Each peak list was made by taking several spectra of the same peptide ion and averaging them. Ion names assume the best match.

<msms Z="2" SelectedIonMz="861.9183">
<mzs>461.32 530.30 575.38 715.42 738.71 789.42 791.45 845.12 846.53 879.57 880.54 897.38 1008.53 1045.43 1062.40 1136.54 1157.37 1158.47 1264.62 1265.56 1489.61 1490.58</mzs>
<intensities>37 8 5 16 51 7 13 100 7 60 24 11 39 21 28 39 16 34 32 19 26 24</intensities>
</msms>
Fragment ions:
| m/z | ion |
|---|---|
| 461.32 | y4 |
| 879.57 | y8 |
| 1008.53 | y9 |
| 1136.54 | y10 |
| 1264.62 | y11 |
| 715.42 | b6 |
| 1062.40 | b9 |
| 1489.61 | b13 |
| 530.30 | y5-H2O |
| 791.45 | y7-NH3 |
| 897.38 | b8-H2O |
| 1045.43 | b9-NH3 |
| 1157.37 | b10-H2O |
| 1158.47 | b10-NH3 |
| 880.54 | y8 isotope |
| 1265.56 | y11 isotope |
| 1490.58 | b13 isotope |
Best match: DNTQQQEAFLSNISK (high, 99%)
PTMs: none; Monoisotopic mass: 1721.8220 Da; Bonds covered: 7 of 14; Order taken from the database: D1-Q4, A8-F9, L10-S11, N12-I13, S14-K15

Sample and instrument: Organism of origin: Plasmodium falciparum. Spectra were acquired by CID fragmentation. Fragment tolerance: 0.5 m/z.